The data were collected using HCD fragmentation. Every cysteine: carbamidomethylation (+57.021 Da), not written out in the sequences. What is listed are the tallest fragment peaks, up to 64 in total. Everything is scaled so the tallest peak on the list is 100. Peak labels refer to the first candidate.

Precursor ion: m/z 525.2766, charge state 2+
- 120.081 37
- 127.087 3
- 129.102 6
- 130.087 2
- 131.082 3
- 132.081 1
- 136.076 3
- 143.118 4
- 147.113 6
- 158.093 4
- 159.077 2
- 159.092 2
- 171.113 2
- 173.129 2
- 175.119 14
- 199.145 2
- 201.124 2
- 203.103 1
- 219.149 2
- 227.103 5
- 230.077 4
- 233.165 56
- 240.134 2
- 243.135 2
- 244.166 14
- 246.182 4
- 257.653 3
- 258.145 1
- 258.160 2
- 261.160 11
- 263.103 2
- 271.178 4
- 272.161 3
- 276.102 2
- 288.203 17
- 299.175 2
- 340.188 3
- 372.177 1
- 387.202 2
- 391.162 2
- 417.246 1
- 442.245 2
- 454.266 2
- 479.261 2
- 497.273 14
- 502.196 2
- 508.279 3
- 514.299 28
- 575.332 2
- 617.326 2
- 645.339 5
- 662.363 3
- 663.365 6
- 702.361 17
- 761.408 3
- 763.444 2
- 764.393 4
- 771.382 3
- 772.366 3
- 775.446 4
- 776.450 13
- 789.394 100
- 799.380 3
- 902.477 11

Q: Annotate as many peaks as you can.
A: [(175.119, "y1+ +R"), (288.203, "y2+ +L"), (417.246, "y3+ +E"), (514.299, "y4+ +P"), (257.653, "y4++"), (645.339, "y5+ +M"), (702.361, "y6+ +G"), (789.394, "y7+ +S"), (902.477, "y8+ +L"), (261.160, "b2+ +FL"), (158.093, "y1-NH3+"), (271.178, "y2-NH3+"), (497.273, "y4-NH3+"), (771.382, "y7-H2O+"), (772.366, "y7-NH3+"), (387.202, "b4-H2O+"), (233.165, "a2+"), (173.129, "internal-LS-CO"), (201.124, "internal-LS"), (227.103, "internal-PE"), (240.134, "internal-LSG-H2O"), (243.135, "internal-EL"), (258.145, "internal-LSG"), (276.102, "internal-SGM"), (340.188, "internal-PEL"), (120.081, "imm(F)")]

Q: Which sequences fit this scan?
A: FLSGMPELR, 99%

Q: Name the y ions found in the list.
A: y1, y2, y3, y4, y5, y6, y7 and y8.

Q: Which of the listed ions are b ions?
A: b2.